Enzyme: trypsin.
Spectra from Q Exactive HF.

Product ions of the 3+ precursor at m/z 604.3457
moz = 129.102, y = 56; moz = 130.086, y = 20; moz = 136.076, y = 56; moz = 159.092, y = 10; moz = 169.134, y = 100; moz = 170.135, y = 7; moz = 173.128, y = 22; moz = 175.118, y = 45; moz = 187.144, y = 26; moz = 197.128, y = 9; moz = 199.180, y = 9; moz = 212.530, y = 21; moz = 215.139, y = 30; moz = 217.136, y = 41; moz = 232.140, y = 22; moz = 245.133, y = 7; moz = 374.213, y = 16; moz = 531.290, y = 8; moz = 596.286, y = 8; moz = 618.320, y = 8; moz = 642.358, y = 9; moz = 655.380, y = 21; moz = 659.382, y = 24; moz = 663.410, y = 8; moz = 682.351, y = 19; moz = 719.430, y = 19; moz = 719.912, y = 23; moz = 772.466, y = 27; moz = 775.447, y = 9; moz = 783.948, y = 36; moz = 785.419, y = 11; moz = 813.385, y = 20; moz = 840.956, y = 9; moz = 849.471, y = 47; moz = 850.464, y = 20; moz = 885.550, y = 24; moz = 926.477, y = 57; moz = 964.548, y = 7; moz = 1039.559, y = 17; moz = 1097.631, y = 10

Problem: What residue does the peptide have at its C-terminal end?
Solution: Lysine, written K.

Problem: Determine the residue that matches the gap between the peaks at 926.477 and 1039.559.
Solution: Observed 113.082, residue mass 113.084, matched to leucine or isoleucine (L/I).

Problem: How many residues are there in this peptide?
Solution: 15 residues.

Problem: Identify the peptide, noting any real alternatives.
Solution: LMELRAPDIIIRNEK
Reliability: 99%
Other contenders: -

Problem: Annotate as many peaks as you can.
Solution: 926.477 b8, 129.102 y1-H2O, 849.471 y14²⁺, 217.136 a2, 783.948 y13²⁺, 772.466 y6, 659.382 y5, 885.550 y7, 130.086 y1-NH3, 719.430 y12²⁺, 1039.559 b9, 1097.631 y9, 840.956 y14-NH3²⁺, 642.358 y5-NH3, 245.133 b2

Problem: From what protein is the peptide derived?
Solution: DNA-directed RNA polymerase subunit beta' (rpoC, A0A1I7ND08, Hyphomicrobium facile), residues 283 to 297 (other genes whose proteins hold it: 1).

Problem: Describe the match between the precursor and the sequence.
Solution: We calculate m/z 604.3451, so the error is +1.0 ppm.

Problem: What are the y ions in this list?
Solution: y5, y6, y7, y9, y12, y13 and y14.